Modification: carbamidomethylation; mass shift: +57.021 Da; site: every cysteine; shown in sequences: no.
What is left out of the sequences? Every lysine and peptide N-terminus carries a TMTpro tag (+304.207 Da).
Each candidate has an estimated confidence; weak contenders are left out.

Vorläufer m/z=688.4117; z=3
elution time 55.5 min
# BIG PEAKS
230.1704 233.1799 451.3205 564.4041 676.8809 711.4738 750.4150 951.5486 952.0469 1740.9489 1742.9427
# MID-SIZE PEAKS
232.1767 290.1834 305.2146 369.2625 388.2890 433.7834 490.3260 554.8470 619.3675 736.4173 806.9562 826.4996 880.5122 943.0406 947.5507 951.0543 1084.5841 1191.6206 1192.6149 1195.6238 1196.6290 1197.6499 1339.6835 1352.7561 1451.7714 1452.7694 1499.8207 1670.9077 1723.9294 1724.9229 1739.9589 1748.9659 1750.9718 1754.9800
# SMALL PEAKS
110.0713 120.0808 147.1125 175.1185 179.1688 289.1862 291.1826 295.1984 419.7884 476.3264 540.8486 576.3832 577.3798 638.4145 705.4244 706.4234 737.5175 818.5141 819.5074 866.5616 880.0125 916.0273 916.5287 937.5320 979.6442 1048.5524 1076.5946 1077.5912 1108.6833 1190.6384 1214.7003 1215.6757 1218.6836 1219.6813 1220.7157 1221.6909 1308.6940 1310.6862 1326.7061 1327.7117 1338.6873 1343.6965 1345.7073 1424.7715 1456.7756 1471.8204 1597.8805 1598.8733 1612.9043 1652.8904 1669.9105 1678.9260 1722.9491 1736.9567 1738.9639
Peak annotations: [(120.0808, "imm(F)"), (305.2146, "whole tag"), (369.2625, "b1(2+)"), (433.7834, "b2(2+)"), (451.3205, "y1"), (490.3260, "b3(2+)"), (554.8470, "b4(2+)"), (564.4041, "y2"), (619.3675, "b5(2+)"), (676.8809, "b6(2+)"), (711.4738, "y3"), (737.5175, "b1"), (750.4150, "b7(2+)"), (806.9562, "b8(2+)"), (826.4996, "y4"), (866.5616, "b2"), (937.5320, "y5-H2O"), (979.6442, "b3"), (1084.5841, "y6"), (1108.6833, "b4"), (1308.6940, "y8-H2O"), (1326.7061, "y8"), (1327.7117, "y8 M+1"), (1352.7561, "b6"), (1471.8204, "a7"), (1499.8207, "b7"), (1612.9043, "b8")]
Plausible peptides:
1. KELEEDFIK | confident
Mods: only the fixed ones
Monoisotopic mass: 2062.2132 Da
Precursor error: +0.0 ppm
Share of listed intensity explained: 39%
Backbone bonds with an ion: 8 of 8
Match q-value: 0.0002
Precursor neutral mass: 2062.213 Da

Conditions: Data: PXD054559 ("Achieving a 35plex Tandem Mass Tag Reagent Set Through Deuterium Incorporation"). The sample was prepared from Homo sapiens. The enzyme used for digestion was trypsin. These are HCD spectra.